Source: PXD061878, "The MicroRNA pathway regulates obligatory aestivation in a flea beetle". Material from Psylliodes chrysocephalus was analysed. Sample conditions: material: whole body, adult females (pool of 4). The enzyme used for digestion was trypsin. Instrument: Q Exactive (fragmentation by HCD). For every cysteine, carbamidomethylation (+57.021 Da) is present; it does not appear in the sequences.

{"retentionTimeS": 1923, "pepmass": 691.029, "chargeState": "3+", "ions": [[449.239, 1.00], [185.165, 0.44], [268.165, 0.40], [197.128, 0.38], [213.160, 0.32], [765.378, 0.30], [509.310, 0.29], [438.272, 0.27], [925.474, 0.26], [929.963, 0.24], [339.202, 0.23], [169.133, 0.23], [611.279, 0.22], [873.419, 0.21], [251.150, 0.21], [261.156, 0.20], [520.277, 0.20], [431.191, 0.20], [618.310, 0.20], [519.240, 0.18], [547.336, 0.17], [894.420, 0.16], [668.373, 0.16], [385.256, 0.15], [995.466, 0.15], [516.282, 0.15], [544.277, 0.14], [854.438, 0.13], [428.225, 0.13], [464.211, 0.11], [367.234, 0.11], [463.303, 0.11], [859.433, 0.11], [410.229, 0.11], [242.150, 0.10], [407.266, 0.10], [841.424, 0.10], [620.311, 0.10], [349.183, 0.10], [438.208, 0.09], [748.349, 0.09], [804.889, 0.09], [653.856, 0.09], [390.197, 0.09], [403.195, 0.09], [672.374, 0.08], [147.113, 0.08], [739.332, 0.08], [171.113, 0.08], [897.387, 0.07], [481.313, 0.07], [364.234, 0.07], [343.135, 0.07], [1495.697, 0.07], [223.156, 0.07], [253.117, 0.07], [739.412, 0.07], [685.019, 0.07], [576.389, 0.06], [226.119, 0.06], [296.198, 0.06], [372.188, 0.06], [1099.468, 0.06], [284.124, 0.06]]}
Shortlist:
1) IVLHIKEDQTEFVEENK (prob. 99%)
Molecular formula: C92H147N23O31; Calculated monoisotopic mass: 2070.0633 Da; Backbone bonds with an ion: 12 of 16; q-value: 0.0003; Source protein: Heat shock protein 83 (PSYICH_LOCUS6108, A0A9P0GD21); Residues whose order the peaks leave open: I1-V2, K6-Q9
Assigned peaks:
ion	m/z
y(1)	147.11
a(2)	185.17
b(2)	213.16
y(2)	261.16
internal LHI	364.23
y(3)-H2O	372.19
y(3)	390.20
b(4)	463.30
y(4)	519.24
b(5)	576.39
y(5)	618.31
y(15)³⁺	620.31
b(11)²⁺	653.86
precursor-H2O³⁺	685.02
y(12)²⁺	748.35
y(6)	765.38
y(13)²⁺	804.89
y(14)²⁺	873.42
y(7)	894.42
y(15)²⁺	929.96
y(8)	995.47
y(12)	1495.70